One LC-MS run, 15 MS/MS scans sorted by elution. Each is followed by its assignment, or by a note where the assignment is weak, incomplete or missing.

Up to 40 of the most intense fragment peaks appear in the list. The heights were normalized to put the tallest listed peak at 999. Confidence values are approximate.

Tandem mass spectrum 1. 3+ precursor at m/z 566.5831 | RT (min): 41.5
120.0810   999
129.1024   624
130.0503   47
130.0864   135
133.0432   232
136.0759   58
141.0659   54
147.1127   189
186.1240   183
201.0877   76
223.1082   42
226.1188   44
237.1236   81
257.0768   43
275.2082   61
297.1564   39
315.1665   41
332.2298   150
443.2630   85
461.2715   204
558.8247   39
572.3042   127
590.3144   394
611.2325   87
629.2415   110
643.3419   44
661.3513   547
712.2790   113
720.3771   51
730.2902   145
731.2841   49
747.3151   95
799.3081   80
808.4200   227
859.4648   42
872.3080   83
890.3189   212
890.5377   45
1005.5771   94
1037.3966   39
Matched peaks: 147.1127 (y_1) | 661.3513 (y_6) | 1037.3966 (b_9) | 129.1024 (y_1-H2O) | 130.0864 (y_1-NH3) | 186.1240 (y_2-H2O) | 643.3419 (y_6-H2O)
ID: ADMEDLM[Carbamidomethyl]SSKDDVGK (0.15); ADM[Carbamidomethyl]EDLMSSKDDVGK (0.05); [Carbamidomethyl]-ADMEDLMSSKDDVGK (0.05)

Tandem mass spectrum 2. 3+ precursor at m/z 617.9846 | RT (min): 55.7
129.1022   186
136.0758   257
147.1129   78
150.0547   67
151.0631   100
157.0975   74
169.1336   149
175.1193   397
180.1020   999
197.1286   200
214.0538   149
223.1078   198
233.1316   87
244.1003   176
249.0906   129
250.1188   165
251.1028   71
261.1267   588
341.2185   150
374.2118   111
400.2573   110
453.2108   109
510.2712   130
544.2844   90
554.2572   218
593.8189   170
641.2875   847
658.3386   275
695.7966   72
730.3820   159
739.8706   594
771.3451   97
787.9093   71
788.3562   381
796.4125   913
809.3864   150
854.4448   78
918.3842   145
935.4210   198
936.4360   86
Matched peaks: no ion series assigned
ID: none found

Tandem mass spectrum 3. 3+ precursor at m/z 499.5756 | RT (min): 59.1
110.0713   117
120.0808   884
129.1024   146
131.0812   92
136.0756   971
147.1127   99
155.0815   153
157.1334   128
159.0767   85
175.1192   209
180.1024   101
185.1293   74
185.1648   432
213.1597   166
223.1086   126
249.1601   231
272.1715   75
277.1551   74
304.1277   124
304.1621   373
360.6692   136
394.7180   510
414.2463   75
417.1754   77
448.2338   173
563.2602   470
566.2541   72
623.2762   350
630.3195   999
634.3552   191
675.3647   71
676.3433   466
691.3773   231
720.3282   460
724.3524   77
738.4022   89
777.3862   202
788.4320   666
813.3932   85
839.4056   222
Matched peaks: 175.1192 (y_1) | 304.1621 (y_2) | 566.2541 (y_4) | 623.2762 (y_5) | 720.3282 (y_6) | 360.6692 (y_6++) | 414.2463 (b_4) | 630.3195 (b_6) | 777.3862 (b_7) | 417.1754 (DFPG internal) | 120.0808 (imm F)
ID: RGTVTDFPGFDER (0.99)
Chemical formula: C65H97N19O22; Calculated monoisotopic mass: 1495.7056 Da; Cleavages seen: 7 of 12; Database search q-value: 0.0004

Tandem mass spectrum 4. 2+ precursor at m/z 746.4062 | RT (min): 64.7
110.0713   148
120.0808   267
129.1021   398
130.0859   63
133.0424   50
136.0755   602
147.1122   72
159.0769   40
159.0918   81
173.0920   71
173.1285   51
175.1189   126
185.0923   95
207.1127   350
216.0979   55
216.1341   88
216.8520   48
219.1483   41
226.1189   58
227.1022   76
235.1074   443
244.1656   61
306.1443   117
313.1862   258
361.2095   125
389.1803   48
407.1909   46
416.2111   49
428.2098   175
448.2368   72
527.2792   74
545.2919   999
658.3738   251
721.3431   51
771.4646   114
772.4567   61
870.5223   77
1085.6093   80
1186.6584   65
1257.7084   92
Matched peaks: 361.2095 (y_3) | 448.2368 (y_4) | 545.2919 (y_5) | 658.3738 (y_6) | 771.4646 (y_7) | 870.5223 (y_8) | 1085.6093 (y_10) | 1186.6584 (y_11) | 1257.7084 (y_12) | 235.1074 (b_2) | 306.1443 (b_3) | 407.1909 (b_4) | 721.3431 (b_7) | 527.2792 (y_5-H2O) | 389.1803 (b_4-H2O) | 207.1127 (a_2) | 173.0920 (AT internal) | 185.0923 (PS internal) | 216.0979 (SQ internal) | 216.1341 (SK internal) | 313.1862 (PSK internal) | 416.2111 (TSQV internal) | 428.2098 (PSKD internal) | 136.0755 (imm Y)
ID: YAATSQVLLPSKDV (0.99)
Chemical formula: C67H110N16O22; Calculated monoisotopic mass: 1490.7981 Da; Cleavages seen: 9 of 13; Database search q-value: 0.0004

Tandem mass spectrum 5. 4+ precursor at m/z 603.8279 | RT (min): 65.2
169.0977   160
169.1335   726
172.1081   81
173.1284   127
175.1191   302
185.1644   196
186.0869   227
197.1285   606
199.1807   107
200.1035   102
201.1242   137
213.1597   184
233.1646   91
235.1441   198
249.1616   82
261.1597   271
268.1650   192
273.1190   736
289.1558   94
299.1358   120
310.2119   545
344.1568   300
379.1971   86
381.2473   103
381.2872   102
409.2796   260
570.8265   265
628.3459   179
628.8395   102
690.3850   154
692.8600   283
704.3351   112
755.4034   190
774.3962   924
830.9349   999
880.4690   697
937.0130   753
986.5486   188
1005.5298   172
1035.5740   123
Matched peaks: no ion series assigned
ID: unknown

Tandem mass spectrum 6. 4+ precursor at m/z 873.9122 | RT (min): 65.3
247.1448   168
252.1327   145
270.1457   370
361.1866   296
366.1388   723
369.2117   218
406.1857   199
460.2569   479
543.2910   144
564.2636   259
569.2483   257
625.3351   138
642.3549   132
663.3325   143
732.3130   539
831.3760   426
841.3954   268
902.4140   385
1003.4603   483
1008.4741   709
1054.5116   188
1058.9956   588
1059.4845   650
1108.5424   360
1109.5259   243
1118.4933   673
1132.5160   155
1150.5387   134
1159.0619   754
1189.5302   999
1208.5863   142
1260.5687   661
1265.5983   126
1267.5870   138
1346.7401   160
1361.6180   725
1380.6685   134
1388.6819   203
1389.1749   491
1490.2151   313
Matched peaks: 406.1857 (y_3) | 569.2483 (y_4) | 732.3130 (y_5) | 831.3760 (y_6) | 902.4140 (y_7) | 1003.4603 (y_8) | 1118.4933 (y_9) | 564.2636 (y_14+++)
ID: VTITADESTSTAYMELSSLRSEDTAVYYC[Carbamidomethyl]AR selected as M+2 (0.80); ATLTVDKSSSATYM[Oxidation]ELRSLTSEDSAVYYC[Carbamidomethyl]AR selected as M+1 (0.10)

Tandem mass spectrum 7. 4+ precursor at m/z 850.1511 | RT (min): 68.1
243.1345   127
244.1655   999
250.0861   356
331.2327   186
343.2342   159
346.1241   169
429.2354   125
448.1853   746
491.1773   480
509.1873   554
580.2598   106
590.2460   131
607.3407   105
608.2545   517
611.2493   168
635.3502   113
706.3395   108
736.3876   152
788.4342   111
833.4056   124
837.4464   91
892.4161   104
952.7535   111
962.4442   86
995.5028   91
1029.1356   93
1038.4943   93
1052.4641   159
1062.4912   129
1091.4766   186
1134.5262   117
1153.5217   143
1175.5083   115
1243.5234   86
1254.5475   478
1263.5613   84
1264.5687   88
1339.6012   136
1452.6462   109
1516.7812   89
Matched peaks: 331.2327 (y_3) | 788.4342 (y_7) | 1134.5262 (y_10) | 1263.5613 (y_11) | 1243.5234 (y_21++) | 952.7535 (y_24+++) | 1062.4912 (y_27+++) | 429.2354 (b_4) | 1264.5687 (y_11 isotope)
ID: LVTDLTK[Acetyl]VHTEC[Carbamidomethyl]C[Carbamidomethyl]HGDLLEC[Carbamidomethyl]ADDRADLAK (0.30)

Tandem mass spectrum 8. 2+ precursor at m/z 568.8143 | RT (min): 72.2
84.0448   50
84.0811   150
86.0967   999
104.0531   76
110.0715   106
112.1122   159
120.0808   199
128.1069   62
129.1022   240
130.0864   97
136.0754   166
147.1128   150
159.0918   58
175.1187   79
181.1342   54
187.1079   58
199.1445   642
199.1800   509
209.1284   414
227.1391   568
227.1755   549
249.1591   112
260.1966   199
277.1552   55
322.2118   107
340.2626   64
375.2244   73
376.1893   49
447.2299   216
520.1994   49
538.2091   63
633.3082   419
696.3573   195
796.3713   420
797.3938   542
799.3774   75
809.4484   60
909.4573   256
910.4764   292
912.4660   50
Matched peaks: 147.1128 (y_1) | 260.1966 (y_2) | 375.2244 (y_3) | 696.3573 (y_6) | 227.1391 (b_2) | 129.1022 (y_1-H2O) | 130.0864 (y_1-NH3) | 447.2299 (y_8-NH3++) | 209.1284 (b_2-H2O) | 322.2118 (b_3-H2O) | 112.1122 (a_1) | 199.1445 (a_2) | 84.0811 (imm K-NH3) | 86.0967 (imm L/I) | 136.0754 (imm Y)
ID: [Delta:H(2)C(2)]-LSITGTYDLK (0.85)
Calculated monoisotopic mass: 1135.6125 Da; Cleavages seen: 5 of 9; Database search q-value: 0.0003

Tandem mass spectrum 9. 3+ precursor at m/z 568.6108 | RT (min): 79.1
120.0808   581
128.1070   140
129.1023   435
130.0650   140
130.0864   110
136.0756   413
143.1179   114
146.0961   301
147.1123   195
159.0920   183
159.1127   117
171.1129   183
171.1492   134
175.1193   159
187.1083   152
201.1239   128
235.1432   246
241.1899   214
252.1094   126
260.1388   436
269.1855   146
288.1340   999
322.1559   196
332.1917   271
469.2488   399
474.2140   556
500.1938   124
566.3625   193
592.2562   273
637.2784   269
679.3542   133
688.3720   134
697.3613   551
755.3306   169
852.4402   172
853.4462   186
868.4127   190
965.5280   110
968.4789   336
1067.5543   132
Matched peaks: 147.1123 (y_1) | 332.1917 (y_3) | 469.2488 (y_4) | 697.3613 (y_6) | 853.4462 (y_8) | 968.4789 (y_9) | 1067.5543 (y_10) | 288.1340 (b_2) | 474.2140 (b_3) | 637.2784 (b_4) | 129.1023 (y_1-H2O) | 130.0864 (y_1-NH3) | 201.1239 (y_2-NH3) | 679.3542 (y_6-H2O) | 146.0961 (a_1) | 260.1388 (a_2) | 252.1094 (HN internal) | 120.0808 (imm F) | 136.0756 (imm Y) | 159.0920 (imm W)
ID: [Delta:H(2)C(2)]-FNWYVDGVEVHNAK (0.90)
Calculated monoisotopic mass: 1702.8104 Da; Cleavages seen: 9 of 13; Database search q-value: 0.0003

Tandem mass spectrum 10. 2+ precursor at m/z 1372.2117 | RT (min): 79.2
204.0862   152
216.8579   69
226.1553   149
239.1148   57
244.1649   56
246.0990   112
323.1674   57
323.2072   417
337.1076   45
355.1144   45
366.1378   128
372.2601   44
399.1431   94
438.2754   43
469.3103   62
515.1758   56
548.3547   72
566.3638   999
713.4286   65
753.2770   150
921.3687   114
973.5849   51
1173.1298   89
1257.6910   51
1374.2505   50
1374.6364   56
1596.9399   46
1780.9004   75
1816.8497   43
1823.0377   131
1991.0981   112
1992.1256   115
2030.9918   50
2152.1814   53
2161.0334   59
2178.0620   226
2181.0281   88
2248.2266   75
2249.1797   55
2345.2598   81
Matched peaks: 244.1649 (y_2) | 372.2601 (y_3) | 469.3103 (y_4) | 566.3638 (y_5) | 713.4286 (y_6) | 973.5849 (y_8) | 1596.9399 (y_15) | 1823.0377 (y_17) | 1991.0981 (y_19) | 2248.2266 (y_21) | 2345.2598 (y_22) | 1173.1298 (y_22++) | 239.1148 (b_2) | 399.1431 (b_3) | 753.2770 (b_6) | 921.3687 (b_8) | 2030.9918 (b_19) | 2178.0620 (b_20) | 226.1553 (y_2-H2O) | 323.2072 (PPK internal) | 515.1758 (C[Carbamidomethyl]PPC[Carbamidomethyl] internal)
ID: HTC[Carbamidomethyl]PPC[Carbamidomethyl]PAPELLGGPSVFLFPPKPK (0.99)
Chemical formula: C128H195N31O32S2; Calculated monoisotopic mass: 2742.4026 Da; Cleavages seen: 12 of 24; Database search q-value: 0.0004

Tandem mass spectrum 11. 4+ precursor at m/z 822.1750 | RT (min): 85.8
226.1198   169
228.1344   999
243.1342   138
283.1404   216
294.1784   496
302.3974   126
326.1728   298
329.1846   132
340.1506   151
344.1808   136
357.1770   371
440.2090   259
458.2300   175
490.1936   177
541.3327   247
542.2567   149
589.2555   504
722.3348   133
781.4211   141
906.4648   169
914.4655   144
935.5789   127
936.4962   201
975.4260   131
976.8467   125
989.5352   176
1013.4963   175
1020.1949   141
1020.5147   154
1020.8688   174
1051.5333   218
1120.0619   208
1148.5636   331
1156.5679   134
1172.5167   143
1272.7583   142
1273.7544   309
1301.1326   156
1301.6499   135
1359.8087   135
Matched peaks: 294.1784 (y_2) | 722.3348 (y_6) | 936.4962 (y_8) | 1148.5636 (y_10) | 906.4648 (y_16++) | 1301.6499 (y_22++) | 1020.1949 (y_26+++) | 228.1344 (b_2) | 357.1770 (b_3) | 458.2300 (b_4) | 340.1506 (b_3-NH3) | 440.2090 (b_4-H2O) | 781.4211 (b_7-NH3) | 329.1846 (a_3) | 243.1342 (IE internal) | 326.1728 (IET-H2O internal) | 344.1808 (IET internal)
ID: NIETIINTFHQYSVK[Acetyl]LGHPDTLNQGEFK (0.30)

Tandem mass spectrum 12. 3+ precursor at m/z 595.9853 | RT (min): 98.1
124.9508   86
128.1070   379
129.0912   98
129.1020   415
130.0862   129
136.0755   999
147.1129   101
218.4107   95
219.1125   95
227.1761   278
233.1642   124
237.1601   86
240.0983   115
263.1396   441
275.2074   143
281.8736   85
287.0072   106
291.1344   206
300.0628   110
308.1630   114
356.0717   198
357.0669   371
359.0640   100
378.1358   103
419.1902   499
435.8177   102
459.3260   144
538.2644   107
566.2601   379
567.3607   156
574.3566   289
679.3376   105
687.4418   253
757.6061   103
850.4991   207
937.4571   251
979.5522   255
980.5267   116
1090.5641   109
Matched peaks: 147.1129 (y_1) | 275.2074 (y_2) | 459.3260 (y_4) | 574.3566 (y_5) | 687.4418 (y_6) | 850.4991 (y_7) | 979.5522 (y_8) | 291.1344 (b_2) | 419.1902 (b_3) | 566.2601 (b_4) | 679.3376 (b_5) | 129.1020 (y_1-H2O) | 130.0862 (y_1-NH3) | 1090.5641 (y_9-NH3) | 263.1396 (a_2) | 538.2644 (a_4) | 136.0755 (imm Y)
ID: [Delta:H(2)C(2)]-TYQFLQEYLDAIKK (0.90)
Calculated monoisotopic mass: 1784.9349 Da; Cleavages seen: 11 of 13; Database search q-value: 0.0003

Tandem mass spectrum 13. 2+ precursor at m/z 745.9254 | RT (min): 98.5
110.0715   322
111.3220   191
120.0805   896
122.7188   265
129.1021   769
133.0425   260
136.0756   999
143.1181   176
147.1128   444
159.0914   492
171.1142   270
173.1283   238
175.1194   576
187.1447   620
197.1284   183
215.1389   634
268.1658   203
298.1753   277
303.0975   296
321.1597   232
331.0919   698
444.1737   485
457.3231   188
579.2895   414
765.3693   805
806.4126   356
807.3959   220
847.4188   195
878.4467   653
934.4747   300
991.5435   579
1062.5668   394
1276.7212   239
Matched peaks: 175.1194 (y_1) | 579.2895 (y_4) | 765.3693 (y_5) | 878.4467 (y_6) | 991.5435 (y_7) | 1062.5668 (y_8) | 1276.7212 (y_10) | 215.1389 (b_2) | 197.1284 (b_2-H2O) | 298.1753 (b_3-H2O) | 187.1447 (a_2) | 159.0914 (imm W)
ID: TLTLALIWQLM[Dioxidation]R (0.85)
Chemical formula: C68H115N17O18S; Calculated monoisotopic mass: 1489.8327 Da; Cleavages seen: 7 of 11; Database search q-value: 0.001

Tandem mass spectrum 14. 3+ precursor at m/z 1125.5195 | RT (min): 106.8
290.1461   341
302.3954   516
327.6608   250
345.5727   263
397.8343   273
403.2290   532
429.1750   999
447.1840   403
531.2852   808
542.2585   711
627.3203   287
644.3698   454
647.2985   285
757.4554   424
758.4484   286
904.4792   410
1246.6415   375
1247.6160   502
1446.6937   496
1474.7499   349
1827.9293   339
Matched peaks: 290.1461 (y_2) | 403.2290 (y_3) | 531.2852 (y_4) | 644.3698 (y_5) | 757.4554 (y_6) | 904.4792 (y_7) | 1246.6415 (y_10) | 1474.7499 (y_12) | 1827.9293 (y_15) | 447.1840 (b_4-NH3) | 647.2985 (b_6-NH3)
ID: QTFSISSMSENGYDPQQN[Deamidated]LNDLM[Oxidation]LLQLDR (0.55); QTFSISSMSENGYDPQQNLN[Deamidated]DLM[Oxidation]LLQLDR (0.30)

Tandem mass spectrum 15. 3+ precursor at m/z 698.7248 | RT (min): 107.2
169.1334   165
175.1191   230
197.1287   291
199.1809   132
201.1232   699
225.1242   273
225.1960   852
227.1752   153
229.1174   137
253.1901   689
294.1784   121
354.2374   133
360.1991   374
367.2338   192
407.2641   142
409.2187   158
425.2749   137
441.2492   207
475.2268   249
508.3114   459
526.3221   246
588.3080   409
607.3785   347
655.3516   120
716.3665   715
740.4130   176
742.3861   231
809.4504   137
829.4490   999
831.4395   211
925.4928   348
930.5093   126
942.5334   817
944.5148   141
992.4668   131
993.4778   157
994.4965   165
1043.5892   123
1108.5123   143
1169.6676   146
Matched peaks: 175.1191 (y_1) | 360.1991 (y_3) | 475.2268 (y_4) | 588.3080 (y_5) | 716.3665 (y_6) | 829.4490 (y_7) | 942.5334 (y_8) | 1169.6676 (y_10) | 253.1901 (b_2) | 354.2374 (b_3) | 425.2749 (b_4) | 526.3221 (b_5) | 740.4130 (b_7) | 925.4928 (b_9) | 407.2641 (b_4-H2O) | 508.3114 (b_5-H2O) | 607.3785 (b_6-H2O) | 225.1960 (a_2) | 199.1809 (IL-CO internal) | 201.1232 (TV internal) | 227.1752 (IL internal) | 229.1174 (ID internal)
ID: [Delta:H(2)C(2)]-ILTATVDNANILLQIDNAR (0.85)
Calculated monoisotopic mass: 2093.1481 Da; Cleavages seen: 13 of 18; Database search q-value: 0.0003

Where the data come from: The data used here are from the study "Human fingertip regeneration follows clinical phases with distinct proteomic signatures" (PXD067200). Sample species: Homo sapiens. Experimental condition: material: wound fluid; clinical group: fingertip amputation wound; treatment: silicone finger cap. Enzymatic digestion was performed using trypsin. Instrument: Q Exactive HF.